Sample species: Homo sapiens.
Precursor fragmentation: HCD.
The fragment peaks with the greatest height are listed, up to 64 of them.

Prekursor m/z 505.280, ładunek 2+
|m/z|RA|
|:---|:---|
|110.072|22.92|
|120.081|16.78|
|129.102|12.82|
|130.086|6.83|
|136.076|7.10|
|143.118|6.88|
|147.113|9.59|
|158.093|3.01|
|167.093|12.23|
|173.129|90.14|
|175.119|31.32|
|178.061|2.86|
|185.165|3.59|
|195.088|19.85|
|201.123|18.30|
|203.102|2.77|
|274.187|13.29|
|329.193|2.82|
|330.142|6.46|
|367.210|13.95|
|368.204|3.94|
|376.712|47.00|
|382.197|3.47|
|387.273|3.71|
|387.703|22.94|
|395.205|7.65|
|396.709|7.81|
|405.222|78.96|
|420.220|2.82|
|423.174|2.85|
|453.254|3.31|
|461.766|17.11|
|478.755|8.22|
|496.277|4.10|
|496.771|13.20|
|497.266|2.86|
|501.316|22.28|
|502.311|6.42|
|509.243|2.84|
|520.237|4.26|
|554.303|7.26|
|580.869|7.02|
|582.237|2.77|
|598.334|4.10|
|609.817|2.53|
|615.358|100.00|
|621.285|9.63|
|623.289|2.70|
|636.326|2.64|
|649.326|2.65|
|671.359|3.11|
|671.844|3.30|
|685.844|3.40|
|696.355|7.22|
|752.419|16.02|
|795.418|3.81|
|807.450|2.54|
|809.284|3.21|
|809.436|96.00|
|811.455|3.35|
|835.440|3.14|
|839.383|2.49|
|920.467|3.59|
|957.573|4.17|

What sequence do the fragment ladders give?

The precursor at m/z 505.280, charge 2+, has a neutral mass of 1008.545 Da.

y series, C-terminal end first, starting from the mass of water plus a proton (19.018):
y1 175.119: +156.101 = R
y2 274.187: +99.068 = V
y3 387.273: +113.086 = L/I
y4 501.316: +114.043 = N
y5 615.358: +114.042 = N
y6 752.419: +137.061 = H
y7 809.436: +57.017 = G
The whole peptide (MH+) lies 200.12 above the last y ion, matching a gap that could be L/I + S, or T + V

b ladder, starting at 1.007 for a proton, read from the N-terminus:
b2 201.123: +200.116 = a gap that could be L/I + S, or T + V
b4 395.205: +194.082 = a gap that could be G + H
b5 509.243: +114.038 = N
b6 623.289: +114.046 = N
b8 835.440: +212.151 = a gap that could be L/I + V
MH+ - H2O - last b ion: 156.10 = R

So far the sequence reads {200.116}GHNNLVR, with masses in place of the unread parts. Mass does not tell L from I, so L stands for either.

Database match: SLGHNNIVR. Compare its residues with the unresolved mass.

Gap 200.116 -> SL (200.116)
The whole peptide comes to 1008.546 Da, against 1008.545 measured.

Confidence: 99%
Explained peaks:
175.119  y1
274.187  y2
387.273  y3
501.316  y4
615.358  y5
752.419  y6
376.712  y6(2+)
809.436  y7
405.222  y7(2+)
461.766  y8(2+)
201.123  b2
395.205  b4
509.243  b5
623.289  b6
835.440  b8
158.093  y1-17
598.334  y5-17
396.709  y7-17(2+)
453.254  y8-17(2+)
173.129  a2
367.210  a4
807.450  a8
496.277  precursor-18(2+)
496.771  precursor-17(2+)
167.093  int. GH-28
195.088  int. GH
423.174  int. GHNN
110.072  Imm-H